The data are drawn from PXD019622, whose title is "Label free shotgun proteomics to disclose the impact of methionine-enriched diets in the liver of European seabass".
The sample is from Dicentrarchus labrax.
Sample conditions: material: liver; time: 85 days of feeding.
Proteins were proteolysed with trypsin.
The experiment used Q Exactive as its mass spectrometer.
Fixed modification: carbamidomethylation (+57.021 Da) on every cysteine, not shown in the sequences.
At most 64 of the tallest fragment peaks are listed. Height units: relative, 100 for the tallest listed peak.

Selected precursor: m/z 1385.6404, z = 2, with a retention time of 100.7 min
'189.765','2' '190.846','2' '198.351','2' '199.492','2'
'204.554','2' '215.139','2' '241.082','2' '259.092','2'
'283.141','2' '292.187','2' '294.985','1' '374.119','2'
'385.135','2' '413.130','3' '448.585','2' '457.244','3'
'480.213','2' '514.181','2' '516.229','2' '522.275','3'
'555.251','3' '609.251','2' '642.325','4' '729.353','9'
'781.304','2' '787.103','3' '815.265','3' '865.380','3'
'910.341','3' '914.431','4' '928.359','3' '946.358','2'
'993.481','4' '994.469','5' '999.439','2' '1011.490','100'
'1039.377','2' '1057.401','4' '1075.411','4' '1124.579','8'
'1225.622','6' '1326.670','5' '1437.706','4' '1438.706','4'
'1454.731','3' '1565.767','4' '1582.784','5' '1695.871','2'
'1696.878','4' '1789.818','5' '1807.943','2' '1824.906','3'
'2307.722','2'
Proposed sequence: GDEEEDGTLELQQTTIPGQSGQFYK
How sure: very strong
Modified residues: none | Precursor error: +1.6 ppm | Bonds covered: 12 of 24 | From protein: Dolichyl-diphosphooligosaccharide--protein glycosyltransferase subunit 1 (rpn1, A0A8C4HS16) | Position in protein: 87-111 | Organism: Dicentrarchus labrax | Order taken from the database: G1-L9, G18-Q19, G21-Q22, F23-K25
Interpreted peaks: y3 at 457.244, y5 at 642.325, y6 at 729.353, y8 at 914.431, y9 at 1011.490, y10 at 1124.579, y11 at 1225.622, y12 at 1326.670, y13 at 1454.731, y14 at 1582.784, y15 at 1695.871, y16 at 1824.906, b9 at 946.358, b10 at 1075.411, y9-18 at 993.481, y9-17 at 994.469, y13-17 at 1437.706, y14-17 at 1565.767, b4-18 at 413.130, b8-18 at 815.265, b9-18 at 928.359, b10-18 at 1057.401, internal-TL at 215.139, internal-EE-18 at 241.082, internal-EE at 259.092, internal-PGQ at 283.141, internal-DEE at 374.119, internal-PGQSGQ at 555.251, y13-17 M+1 at 1438.706, y15 M+1 at 1696.878